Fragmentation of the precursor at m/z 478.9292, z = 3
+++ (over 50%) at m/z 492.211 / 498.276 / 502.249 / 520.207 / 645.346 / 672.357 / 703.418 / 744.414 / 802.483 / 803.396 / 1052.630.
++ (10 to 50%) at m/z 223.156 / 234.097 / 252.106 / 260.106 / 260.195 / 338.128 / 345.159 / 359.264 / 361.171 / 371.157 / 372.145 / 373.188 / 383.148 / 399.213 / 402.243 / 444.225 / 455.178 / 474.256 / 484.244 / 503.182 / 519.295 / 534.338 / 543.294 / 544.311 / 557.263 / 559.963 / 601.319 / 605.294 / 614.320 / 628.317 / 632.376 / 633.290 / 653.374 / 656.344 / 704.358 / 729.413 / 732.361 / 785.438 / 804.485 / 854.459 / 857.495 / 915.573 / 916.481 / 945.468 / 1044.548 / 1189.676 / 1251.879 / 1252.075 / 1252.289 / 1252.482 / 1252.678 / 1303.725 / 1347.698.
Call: MGGHHIVALC[Carbamidomethyl]VLK
Conf.: almost certain
Not ruled out: nothing close
PTMs: carbamidomethylation on C10; Precursor error: +1.5 ppm; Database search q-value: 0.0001; Neutral mass: 1433.766 Da; Peptide ends: one end was not made by the enzyme
Fragment assignments: [(252.106, "int GGH"), (260.195, "y2"), (345.159, "int ALC[Carbamidomethyl]"), (359.264, "y3"), (373.188, "int LC[Carbamidomethyl]V"), (383.148, "b4"), (444.225, "int VALC[Carbamidomethyl]"), (492.211, "a5"), (519.295, "y4"), (520.207, "b5"), (605.294, "a6"), (632.376, "y5"), (633.290, "b6"), (703.418, "y6"), (732.361, "b7"), (802.483, "y7"), (803.396, "b8"), (915.573, "y8"), (916.481, "b9"), (1052.630, "y9"), (1189.676, "y10"), (1303.725, "y12")]

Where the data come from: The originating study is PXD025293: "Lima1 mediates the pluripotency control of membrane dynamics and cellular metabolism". This one is from Mus musculus. Sample conditions: treatment: proximity-dependent biotinylation of Lima1 interactors; extract: anti-biotin antibody enrichment of biotinylated peptides. Proteins were cut into peptides with trypsin. Data were collected on timsTOF Pro. Multiply charged fragments may be listed at their singly charged m/z, since the data were charge-deconvoluted.